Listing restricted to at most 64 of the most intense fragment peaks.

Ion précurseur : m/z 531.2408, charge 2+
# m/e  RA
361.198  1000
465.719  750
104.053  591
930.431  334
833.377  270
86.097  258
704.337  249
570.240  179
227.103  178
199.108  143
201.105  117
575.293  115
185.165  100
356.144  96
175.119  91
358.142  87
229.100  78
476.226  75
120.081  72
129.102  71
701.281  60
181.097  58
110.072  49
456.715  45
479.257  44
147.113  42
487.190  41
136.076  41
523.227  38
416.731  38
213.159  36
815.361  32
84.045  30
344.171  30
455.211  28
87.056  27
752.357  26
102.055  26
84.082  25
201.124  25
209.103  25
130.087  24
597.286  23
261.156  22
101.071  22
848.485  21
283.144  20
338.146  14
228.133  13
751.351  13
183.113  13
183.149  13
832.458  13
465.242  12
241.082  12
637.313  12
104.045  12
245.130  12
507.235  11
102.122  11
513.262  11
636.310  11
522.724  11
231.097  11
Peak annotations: y1 +R 175.119, y2 +W 361.198, y3 +D 476.226, y4 +V 575.293, y5 +E 704.337, y6 +E 833.377, y7 +P 930.431, y7(2+) 465.719, b2 +MP 229.100, b3 +E 358.142, b4 +E 487.190, b6 +VD 701.281, y2-NH3 344.171, y6-H2O 815.361, y7-H2O(2+) 456.715, a2 201.105, p-NH3(2+) 522.724, internal PE-CO 199.108, internal PE 227.103, internal PEE 356.144, internal PEEV 455.211, internal PEEVD 570.240, immonium E-H2O 84.045, immonium E 102.055, immonium M 104.053
Putative peptide: MPEEVDWR (0.99)
Intensity explained: 78%; Bonds covered: 7 of 7; From protein: Cathepsin L (PSYICH_LOCUS10168, A0A9P0D0D5); Order not fixed by the main ion series: none

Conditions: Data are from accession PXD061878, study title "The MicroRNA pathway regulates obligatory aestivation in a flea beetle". This sample is of Psylliodes chrysocephalus origin. Recorded for this sample: material: whole body, adult females (pool of 4). The peptides result from digestion with trypsin. Instrument: Q Exactive, HCD.